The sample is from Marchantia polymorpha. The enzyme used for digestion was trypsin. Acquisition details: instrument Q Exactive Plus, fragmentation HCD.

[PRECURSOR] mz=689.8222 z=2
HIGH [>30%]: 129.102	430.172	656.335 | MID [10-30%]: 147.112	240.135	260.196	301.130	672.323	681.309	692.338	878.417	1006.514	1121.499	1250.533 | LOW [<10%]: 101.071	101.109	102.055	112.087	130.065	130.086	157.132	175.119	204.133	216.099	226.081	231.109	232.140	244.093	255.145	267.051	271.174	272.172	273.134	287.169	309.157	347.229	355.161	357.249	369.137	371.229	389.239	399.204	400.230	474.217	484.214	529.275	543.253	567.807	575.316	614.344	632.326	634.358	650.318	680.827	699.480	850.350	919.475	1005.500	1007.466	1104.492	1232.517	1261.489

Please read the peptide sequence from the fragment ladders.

From precursor m/z 689.8222 and charge 2+, the neutral mass comes to 1377.630 Da.

Reading the y ions from the C-terminus, with water plus a proton (19.018) as the start:
y1 175.119: +156.101 = R
y2 272.172: +97.053 = P
y3 400.230: +128.058 = Q
y4 529.275: +129.045 = E
y5 692.338: +163.063 = Y
y6 878.417: +186.079 = W
y7 1007.466: +129.049 = E
y8 1121.499: +114.033 = N
y9 1250.533: +129.034 = E
Final y -> MH+: 128.10 = K

KENEWYEQPR is the matched peptide, and its calculated mass is 1377.631 Da.

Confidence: 0.99
Ions assigned: {"y1+": 175.119, "y2+": 272.172, "y3+": 400.230, "y4+": 529.275, "y5+": 692.338, "y6+": 878.417, "y7+": 1007.466, "y8+": 1121.499, "y9+": 1250.533, "y2-NH3+": 255.145, "y9-H2O+": 1232.517, "b2-H2O+": 240.135, "b3-NH3+": 355.161, "a1+": 101.109, "prec-H2O++": 680.827, "prec-NH3++": 681.309, "int(NEW)": 430.172, "imm(Q)": 101.071, "imm(E)": 102.055, "imm(R-NH3)": 112.087}